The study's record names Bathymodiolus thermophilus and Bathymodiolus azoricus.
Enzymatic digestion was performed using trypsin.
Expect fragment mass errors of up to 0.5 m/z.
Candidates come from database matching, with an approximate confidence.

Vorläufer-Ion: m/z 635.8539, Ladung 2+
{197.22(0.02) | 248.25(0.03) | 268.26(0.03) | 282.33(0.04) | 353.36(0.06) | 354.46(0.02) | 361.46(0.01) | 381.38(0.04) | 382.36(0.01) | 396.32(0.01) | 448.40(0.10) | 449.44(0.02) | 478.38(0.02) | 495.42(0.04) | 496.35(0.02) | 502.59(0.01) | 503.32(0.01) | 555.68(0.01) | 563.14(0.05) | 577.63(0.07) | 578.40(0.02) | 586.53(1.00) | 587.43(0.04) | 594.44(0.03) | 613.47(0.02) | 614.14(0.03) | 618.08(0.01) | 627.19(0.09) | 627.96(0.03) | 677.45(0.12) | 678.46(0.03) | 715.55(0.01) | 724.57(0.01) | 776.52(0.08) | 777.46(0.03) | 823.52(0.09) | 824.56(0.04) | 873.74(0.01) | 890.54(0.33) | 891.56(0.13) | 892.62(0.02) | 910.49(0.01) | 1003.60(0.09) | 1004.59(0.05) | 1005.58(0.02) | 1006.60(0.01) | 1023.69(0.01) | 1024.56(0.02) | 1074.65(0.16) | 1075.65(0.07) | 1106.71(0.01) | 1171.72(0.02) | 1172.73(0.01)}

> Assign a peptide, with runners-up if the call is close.
VPAINVNDSITK
Chance of being right: 99%

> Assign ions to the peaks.
y11²⁺ = 586.53, y8 = 890.54, y10 = 1074.65, y8 M+1 = 891.56, y6 = 677.45, y4 = 448.40, precursor-H2O²⁺ = 627.19, y9 = 1003.60, b8 = 823.52, y7 = 776.52, y10 M+1 = 1075.65, a4 = 353.36, y9 M+1 = 1004.59, b8 M+1 = 824.56, b4 = 381.38, b5 = 495.42, y6 M+1 = 678.46, y7 M+1 = 777.46, b3 = 268.26, y2 = 248.25, b6 = 594.44, b2 = 197.22, b5-NH3 = 478.38, y4 M+1 = 449.44, y11 = 1171.72, y11 M+1 = 1172.73, b11-H2O = 1106.71, b4 M+1 = 382.36

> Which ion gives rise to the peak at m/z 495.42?
m/z 495.42 corresponds to b5, i.e. the first 5 residues (VPAIN), charge 1+.

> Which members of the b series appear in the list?
b2, b3, b4, b5, b6 and b8.

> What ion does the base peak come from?
m/z 586.53: y11²⁺, the last 11 residues (PAINVNDSITK), charge 2+.

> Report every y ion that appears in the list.
y2, y4, y6, y7, y8, y9, y10 and y11.